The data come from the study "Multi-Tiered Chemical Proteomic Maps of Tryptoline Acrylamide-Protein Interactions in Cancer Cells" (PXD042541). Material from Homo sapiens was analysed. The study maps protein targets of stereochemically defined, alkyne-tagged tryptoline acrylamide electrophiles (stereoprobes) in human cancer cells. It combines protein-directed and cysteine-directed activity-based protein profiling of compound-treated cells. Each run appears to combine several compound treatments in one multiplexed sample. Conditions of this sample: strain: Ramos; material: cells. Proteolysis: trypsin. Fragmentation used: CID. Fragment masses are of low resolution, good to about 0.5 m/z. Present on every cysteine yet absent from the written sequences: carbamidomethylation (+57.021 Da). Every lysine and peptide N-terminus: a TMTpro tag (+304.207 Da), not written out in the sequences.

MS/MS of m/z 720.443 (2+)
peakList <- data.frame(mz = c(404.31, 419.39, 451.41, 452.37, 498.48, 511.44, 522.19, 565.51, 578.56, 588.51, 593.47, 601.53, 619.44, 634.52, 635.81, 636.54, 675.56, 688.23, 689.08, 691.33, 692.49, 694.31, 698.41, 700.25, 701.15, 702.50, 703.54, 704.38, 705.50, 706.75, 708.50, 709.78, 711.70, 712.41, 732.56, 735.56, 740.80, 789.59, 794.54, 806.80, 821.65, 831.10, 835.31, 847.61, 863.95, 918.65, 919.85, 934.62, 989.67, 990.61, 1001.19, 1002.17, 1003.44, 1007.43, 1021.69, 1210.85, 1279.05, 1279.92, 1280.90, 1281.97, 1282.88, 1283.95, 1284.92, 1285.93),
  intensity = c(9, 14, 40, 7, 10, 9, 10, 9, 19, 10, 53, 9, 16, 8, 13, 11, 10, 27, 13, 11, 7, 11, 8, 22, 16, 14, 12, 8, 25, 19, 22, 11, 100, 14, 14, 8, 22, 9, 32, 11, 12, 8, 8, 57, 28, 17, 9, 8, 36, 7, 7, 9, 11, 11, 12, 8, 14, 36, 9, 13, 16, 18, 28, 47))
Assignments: 451.41: y1, 593.47: y3, 708.50: y4, 821.65: y5, 934.62: y6, 1021.69: y7, 511.44: y7²⁺, 419.39: b1, 619.44: b3, 732.56: b4, 847.61: b5, 918.65: b6, 989.67: b7, 601.53: b3-H2O, 711.70: precursor-H2O²⁺, 452.37: y1 isotope, 919.85: b6 isotope, 990.61: b7 isotope
Ranking:
1. NSIIDAAK - 0.99
PTMs: only the fixed ones; Chemical formula: C51[13C]14H112N12[15N]4O19; Theoretical neutral mass: 1438.8641 Da; Bond coverage: 7 of 7; Organism: Homo sapiens; Measured neutral mass: 1438.871 Da; Order not fixed by the main ion series: none